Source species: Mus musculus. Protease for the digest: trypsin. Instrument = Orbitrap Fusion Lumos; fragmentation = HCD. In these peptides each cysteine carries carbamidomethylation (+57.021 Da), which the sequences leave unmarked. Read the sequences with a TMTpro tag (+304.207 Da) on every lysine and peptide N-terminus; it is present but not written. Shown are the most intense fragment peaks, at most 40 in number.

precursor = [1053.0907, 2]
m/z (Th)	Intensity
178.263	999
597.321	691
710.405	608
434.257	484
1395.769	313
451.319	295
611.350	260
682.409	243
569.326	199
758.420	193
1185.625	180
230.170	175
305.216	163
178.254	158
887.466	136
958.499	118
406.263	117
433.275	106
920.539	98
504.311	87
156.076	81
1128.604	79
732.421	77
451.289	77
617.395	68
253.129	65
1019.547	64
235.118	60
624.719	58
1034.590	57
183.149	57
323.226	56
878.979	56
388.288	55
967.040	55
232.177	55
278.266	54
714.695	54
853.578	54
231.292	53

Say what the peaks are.
- 597.32: b2
- 710.41: b3
- 434.26: b1
- 1395.77: y10
- 451.32: y1
- 611.35: y2
- 682.41: a3
- 569.33: a2
- 758.42: y3
- 1185.63: y8
- 305.22: whole tag
- 887.47: y4
- 958.50: y5
- 406.26: a1
- 920.54: b5
- 1128.60: y7
- 1034.59: b7

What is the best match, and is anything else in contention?
EYLPIGGLAEFCK, probability 0.90

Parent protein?
Aspartate aminotransferase, mitochondrial (Got2, P05202), residues 95 to 107.

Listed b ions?
b1, b2, b3, b5 and b7.

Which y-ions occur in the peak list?
y1, y2, y3, y4, y5, y7, y8 and y10.

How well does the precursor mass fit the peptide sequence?
theoretical_mz=1053.0835; error=+6.9 ppm.